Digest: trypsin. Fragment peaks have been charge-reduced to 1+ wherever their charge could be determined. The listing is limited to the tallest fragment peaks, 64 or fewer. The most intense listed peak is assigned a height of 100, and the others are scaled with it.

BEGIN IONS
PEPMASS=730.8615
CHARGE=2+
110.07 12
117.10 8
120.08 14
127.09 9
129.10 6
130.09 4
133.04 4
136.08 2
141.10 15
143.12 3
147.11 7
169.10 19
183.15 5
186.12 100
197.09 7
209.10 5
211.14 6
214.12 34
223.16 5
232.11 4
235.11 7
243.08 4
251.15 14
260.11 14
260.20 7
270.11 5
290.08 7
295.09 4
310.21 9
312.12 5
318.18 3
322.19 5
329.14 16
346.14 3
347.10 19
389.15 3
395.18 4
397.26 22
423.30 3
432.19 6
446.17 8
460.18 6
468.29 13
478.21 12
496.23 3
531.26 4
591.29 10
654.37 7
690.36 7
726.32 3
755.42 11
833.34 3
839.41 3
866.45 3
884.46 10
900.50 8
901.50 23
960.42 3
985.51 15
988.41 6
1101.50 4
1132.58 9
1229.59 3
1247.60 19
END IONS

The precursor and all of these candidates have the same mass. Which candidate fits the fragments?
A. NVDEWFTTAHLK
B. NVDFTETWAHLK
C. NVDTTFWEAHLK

NVDFTETWAHLK (B).

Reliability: 99%
Assigned peaks:
m/z 110.07: H immonium
m/z 120.08: F immonium
m/z 129.10: y1-H2O
m/z 130.09: y1-NH3
m/z 147.11: y1
m/z 186.12: a2
m/z 197.09: b2-NH3
m/z 209.10: internal-AH
m/z 214.12: b2
m/z 223.16: internal-HL-CO
m/z 251.15: internal-HL
m/z 260.20: y2
m/z 312.12: b3-NH3
m/z 322.19: internal-AHL
m/z 329.14: b3
m/z 395.18: internal-WAH
m/z 397.26: y3
m/z 468.29: y4
m/z 496.23: internal-TWAH
m/z 654.37: y5
m/z 755.42: y6
m/z 866.45: y7-H2O
m/z 884.46: y7
m/z 985.51: y8
m/z 1132.58: y9
m/z 1229.59: y10-H2O
m/z 1247.60: y10